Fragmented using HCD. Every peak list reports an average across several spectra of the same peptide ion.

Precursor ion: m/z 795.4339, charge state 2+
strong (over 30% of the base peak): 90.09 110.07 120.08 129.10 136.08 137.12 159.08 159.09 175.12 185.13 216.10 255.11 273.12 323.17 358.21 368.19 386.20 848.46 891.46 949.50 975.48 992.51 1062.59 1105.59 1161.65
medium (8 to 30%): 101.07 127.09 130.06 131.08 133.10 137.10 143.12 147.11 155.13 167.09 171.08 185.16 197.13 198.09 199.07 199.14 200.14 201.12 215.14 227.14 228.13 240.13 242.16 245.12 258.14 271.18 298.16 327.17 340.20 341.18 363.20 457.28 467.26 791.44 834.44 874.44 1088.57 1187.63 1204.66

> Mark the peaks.
131.08 a2
159.08 b2
175.12 y1
198.09 b3-18
216.10 b3
228.13 int GGI
245.12 a4
255.11 b4-18
271.18 int AAK
273.12 b4
358.21 a5
363.20 y3
368.19 b5-18
386.20 b5
467.26 b6-18
791.44 y8
848.46 y9
975.48 y10-17
992.51 y10
1088.57 y11-17
1105.59 y11
1187.63 y12-17
1204.66 y12

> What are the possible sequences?
SAGGIVLT[Carbamyl]GSAAAKSTR
Chance of being right: 99%